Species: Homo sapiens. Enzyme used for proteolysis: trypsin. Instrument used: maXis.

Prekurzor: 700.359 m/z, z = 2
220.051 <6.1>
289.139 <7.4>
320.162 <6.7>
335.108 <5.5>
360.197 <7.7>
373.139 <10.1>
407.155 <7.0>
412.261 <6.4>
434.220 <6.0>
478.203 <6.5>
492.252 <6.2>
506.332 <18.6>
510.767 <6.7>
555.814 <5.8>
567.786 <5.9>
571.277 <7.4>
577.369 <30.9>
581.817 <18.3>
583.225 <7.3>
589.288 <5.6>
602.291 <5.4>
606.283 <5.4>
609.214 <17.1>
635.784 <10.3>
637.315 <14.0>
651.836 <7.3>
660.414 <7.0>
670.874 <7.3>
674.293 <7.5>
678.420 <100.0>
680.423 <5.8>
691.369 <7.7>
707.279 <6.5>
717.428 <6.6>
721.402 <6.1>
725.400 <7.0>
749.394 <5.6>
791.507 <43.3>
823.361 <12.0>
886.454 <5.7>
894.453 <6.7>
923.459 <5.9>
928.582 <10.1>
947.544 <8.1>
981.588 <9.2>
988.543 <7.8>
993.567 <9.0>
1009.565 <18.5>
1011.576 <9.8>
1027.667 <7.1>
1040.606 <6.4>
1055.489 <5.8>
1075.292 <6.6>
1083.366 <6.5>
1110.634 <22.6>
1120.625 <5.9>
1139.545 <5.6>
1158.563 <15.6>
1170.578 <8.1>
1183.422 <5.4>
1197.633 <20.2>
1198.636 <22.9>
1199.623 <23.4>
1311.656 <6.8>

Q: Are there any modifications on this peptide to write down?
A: The answer is yes: dioxidation on W5.

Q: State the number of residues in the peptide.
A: It contains 12 residues.

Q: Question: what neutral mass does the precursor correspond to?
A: In daltons, 1398.703, from (m/z − 1.00728) × 2.

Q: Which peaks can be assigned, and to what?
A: {"320.162": "TAF internal", "373.139": "b4-18", "407.155": "STW[Dioxidation] internal", "506.332": "y4", "555.814": "y9^2", "577.369": "y5", "609.214": "b5", "660.414": "y6-18", "678.420": "y6", "791.507": "y7", "823.361": "b7", "1009.565": "y8", "1110.634": "y9", "1197.633": "y10", "1198.636": "y10 isotope"}

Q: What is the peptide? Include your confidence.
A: DSSTW[Dioxidation]LTAFVLK, 0.90

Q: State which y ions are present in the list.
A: y4, y5, y6, y7, y8, y9 and y10.

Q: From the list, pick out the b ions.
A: b5 and b7.

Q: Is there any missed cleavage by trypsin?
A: None.

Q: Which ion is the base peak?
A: That peak, m/z 678.420, is y6: the last 6 residues (TAFVLK), charge 1+.